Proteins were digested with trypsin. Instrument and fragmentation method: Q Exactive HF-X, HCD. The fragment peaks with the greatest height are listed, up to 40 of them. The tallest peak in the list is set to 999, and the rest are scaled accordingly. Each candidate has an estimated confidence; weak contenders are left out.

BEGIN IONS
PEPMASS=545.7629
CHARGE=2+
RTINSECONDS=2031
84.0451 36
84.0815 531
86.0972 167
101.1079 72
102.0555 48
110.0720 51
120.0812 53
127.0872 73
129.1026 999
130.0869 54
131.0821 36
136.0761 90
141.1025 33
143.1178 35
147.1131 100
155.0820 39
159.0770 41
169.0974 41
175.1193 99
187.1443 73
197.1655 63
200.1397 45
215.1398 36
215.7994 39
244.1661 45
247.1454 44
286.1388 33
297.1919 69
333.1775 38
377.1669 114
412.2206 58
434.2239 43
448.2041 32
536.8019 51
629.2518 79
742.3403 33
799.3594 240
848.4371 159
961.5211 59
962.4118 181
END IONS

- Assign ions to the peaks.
  84.0815 -> Imm-K-NH3, 86.0972 -> Imm-L/I, 101.1079 -> a1, 136.0761 -> Imm-Y, 175.1193 -> y1, 629.2518 -> y4, 742.3403 -> y5, 799.3594 -> y6, 962.4118 -> y7

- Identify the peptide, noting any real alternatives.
  KYGLYMC[+57.0215]R, probability 0.99
Probably mixed in: KISDVLTGEK [z=2] - 147.1131 -> y1, 333.1775 -> y3, 434.2239 -> y4, 848.4371 -> y8, 961.5211 -> y9